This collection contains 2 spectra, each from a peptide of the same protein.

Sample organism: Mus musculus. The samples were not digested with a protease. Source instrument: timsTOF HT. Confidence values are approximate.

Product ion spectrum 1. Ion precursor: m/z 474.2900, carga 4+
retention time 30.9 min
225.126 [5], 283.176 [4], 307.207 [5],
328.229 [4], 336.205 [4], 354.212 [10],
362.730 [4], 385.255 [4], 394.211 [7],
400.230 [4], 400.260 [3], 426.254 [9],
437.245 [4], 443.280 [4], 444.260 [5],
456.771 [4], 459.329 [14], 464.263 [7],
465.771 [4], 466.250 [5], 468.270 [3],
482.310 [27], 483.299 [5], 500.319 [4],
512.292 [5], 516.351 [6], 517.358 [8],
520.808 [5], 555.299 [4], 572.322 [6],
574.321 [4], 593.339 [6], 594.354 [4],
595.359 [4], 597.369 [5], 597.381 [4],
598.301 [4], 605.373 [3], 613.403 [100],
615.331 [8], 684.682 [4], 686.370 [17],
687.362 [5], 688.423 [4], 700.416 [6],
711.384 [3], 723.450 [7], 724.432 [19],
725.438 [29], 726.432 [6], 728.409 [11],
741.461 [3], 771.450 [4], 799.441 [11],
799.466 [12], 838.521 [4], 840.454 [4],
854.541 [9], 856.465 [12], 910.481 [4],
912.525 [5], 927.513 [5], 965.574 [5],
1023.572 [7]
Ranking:
  LAMKLQNLQLQPGKAKL | 99%
Matched peaks: 283.176: int(PGK) | 307.207: y6^2+ | 354.212: int(PGKA) | 385.255: int(GKAK) | 400.230: b7^2+ | 426.254: b4-18 | 444.260: b4 | 456.771: b8^2+ | 459.329: y4 | 482.310: int(PGKAK) | 483.299: y9-17^2+ | 512.292: b9-17^2+ | 516.351: y5 | 520.808: b9^2+ | 594.354: y16^3+ | 605.373: y11^2+ | 613.403: y6 | 724.432: y7-17 | 741.461: y7 | 771.450: a7 | 799.441: b7 | 854.541: y8 | 912.525: b8 | 965.574: y9-17 | 1023.572: b9-17

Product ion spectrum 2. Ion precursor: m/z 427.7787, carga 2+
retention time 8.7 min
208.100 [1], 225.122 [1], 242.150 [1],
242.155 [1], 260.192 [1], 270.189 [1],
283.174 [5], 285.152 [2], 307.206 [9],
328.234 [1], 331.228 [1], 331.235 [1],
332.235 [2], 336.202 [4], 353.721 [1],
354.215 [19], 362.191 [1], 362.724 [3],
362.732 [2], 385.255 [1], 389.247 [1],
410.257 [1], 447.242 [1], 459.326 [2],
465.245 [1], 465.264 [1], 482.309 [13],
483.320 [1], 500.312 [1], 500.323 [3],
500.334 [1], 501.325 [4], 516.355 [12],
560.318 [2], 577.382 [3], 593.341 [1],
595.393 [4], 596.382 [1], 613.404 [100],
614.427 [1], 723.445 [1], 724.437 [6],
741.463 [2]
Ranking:
  LQPGKAKL | 99%
Matched peaks: 225.122: b2-17 | 242.150: b2 | 260.192: y2 | 307.206: y6^2+ | 328.234: int(KAK) | 331.235: y3 | 353.721: b7-17^2+ | 354.215: int(PGKA) | 362.724: y7-17^2+ | 385.255: int(GKAK) | 459.326: y4 | 482.309: int(PGKAK) | 516.355: y5 | 596.382: y6-17 | 613.404: y6 | 723.445: b7 | 724.437: y7-17 | 741.463: y7

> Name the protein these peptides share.
Sterol carrier protein 2 (Scp2, P32020).

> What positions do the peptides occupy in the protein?
LAMKLQNLQLQPGKAKL (531-547), LQPGKAKL (540-547).

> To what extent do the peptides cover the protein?
3% of the sequence (17 out of 547 residues).